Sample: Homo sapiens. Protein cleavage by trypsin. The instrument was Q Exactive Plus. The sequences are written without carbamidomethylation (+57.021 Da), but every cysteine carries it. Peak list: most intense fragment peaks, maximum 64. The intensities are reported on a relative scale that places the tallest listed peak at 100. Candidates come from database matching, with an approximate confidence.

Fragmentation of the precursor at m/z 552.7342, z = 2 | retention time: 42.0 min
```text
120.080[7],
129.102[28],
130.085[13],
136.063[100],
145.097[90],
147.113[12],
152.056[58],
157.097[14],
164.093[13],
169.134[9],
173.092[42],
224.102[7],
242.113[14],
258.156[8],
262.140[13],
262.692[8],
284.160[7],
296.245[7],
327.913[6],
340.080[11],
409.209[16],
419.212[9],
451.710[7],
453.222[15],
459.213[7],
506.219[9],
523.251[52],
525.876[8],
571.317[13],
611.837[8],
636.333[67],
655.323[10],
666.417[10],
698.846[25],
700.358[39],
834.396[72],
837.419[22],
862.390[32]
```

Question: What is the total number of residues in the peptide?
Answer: Peptide length = 9 residues.

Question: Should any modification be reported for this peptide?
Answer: Yes. To report: phosphorylation on S3.

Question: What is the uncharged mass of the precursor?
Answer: Result 1103.454 Da; calc: (m/z − 1.00728) × 2.

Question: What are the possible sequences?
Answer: TAS[Phospho]EINFDK
Certainty: confident
Could also be: n/a

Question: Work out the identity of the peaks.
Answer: {"imm F": 120.080, "y1-H2O": 129.102, "y1-NH3": 130.085, "a2": 145.097, "y1": 147.113, "b2": 173.092, "b3-H3PO4": 242.113, "y2": 262.140, "y3": 409.209, "y8-H3PO4^2+": 453.222, "y4-NH3": 506.219, "y4": 523.251, "y5": 636.333, "y7-H3PO4": 834.396}